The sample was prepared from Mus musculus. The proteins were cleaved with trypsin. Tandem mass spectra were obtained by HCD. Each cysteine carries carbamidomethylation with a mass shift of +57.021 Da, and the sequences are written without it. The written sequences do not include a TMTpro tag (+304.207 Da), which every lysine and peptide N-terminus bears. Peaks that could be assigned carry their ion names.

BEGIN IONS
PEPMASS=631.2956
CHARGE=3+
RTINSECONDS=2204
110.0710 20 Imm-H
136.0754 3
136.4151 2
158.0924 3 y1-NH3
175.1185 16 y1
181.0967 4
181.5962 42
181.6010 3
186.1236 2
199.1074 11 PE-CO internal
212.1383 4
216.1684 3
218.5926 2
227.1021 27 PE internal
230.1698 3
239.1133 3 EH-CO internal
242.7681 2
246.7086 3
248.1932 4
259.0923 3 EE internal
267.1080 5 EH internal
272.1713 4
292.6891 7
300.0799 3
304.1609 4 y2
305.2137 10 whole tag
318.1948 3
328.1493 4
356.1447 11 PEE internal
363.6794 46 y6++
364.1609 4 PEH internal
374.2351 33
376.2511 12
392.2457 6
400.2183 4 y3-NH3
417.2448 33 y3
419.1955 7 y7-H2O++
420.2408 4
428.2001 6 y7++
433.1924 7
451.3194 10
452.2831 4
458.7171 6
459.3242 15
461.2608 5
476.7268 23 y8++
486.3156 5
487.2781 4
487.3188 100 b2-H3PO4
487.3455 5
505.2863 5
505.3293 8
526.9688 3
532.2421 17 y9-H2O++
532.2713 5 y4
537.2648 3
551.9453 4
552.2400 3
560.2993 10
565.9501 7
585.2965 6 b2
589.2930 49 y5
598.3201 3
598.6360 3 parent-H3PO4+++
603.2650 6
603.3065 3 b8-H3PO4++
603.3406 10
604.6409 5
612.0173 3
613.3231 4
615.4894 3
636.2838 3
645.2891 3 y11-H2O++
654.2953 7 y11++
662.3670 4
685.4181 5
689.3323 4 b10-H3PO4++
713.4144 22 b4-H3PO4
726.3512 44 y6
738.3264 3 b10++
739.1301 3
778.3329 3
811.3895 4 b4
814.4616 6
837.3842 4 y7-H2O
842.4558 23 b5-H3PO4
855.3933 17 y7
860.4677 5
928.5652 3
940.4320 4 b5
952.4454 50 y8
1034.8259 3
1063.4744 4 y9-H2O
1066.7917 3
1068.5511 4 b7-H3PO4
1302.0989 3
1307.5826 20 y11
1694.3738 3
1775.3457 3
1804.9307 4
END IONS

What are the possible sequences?
S[Phospho]IPEEPEHGDLER (99%)

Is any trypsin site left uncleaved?
Zero.